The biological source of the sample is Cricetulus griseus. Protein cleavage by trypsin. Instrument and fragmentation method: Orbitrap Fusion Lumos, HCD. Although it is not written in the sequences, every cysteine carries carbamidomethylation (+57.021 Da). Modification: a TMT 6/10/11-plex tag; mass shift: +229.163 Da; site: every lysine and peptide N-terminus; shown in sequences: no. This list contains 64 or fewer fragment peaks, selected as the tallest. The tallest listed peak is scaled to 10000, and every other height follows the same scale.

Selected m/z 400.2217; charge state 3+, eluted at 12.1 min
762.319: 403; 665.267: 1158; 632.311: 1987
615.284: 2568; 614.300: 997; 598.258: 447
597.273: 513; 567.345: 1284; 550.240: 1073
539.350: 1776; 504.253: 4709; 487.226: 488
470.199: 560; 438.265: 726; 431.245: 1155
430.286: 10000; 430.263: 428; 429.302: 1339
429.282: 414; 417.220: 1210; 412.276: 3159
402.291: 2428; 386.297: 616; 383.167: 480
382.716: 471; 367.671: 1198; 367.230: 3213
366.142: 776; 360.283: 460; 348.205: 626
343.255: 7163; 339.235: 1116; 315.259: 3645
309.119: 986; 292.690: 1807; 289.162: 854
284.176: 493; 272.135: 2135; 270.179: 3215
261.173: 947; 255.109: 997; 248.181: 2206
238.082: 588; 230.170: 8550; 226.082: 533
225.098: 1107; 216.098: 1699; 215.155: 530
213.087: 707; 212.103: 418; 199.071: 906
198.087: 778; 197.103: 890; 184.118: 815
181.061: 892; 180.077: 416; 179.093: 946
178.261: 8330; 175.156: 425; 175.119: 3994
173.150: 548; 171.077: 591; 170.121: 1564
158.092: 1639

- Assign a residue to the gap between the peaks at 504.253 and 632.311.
  Between the peaks lies a gap of 128.058, matching glutamine (Q), for which the residue mass is 128.059.

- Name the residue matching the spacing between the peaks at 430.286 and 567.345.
  The residue mass of histidine (H) is 137.059, which matches the gap of 137.059.

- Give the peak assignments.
  175.119 [y1 +R]; 289.162 [y2 +N]; 417.220 [y3 +Q]; 504.253 [y4 +S]; 632.311 [y5 +Q]; 343.255 [b1 +I]; 430.286 [b2 +S]; 567.345 [b3 +H]; 284.176 [b3++]; 348.205 [b4++ +Q]; 158.092 [y1-NH3]; 272.135 [y2-NH3]; 487.226 [y4-NH3]; 614.300 [y5-H2O]; 615.284 [y5-NH3]; 412.276 [b2-H2O]; 382.716 [b5-H2O++]; 315.259 [a1]; 402.291 [a2]; 539.350 [a3]; 197.103 [SH-CO internal]; 198.087 [QS-H2O internal]; 216.098 [QS internal]; 225.098 [SH internal]; 230.170 [intact tag]

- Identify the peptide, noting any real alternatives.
    ISHQSQNR, probability 99%

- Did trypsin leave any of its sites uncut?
  None were missed.

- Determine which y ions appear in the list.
  y1, y2, y3, y4 and y5.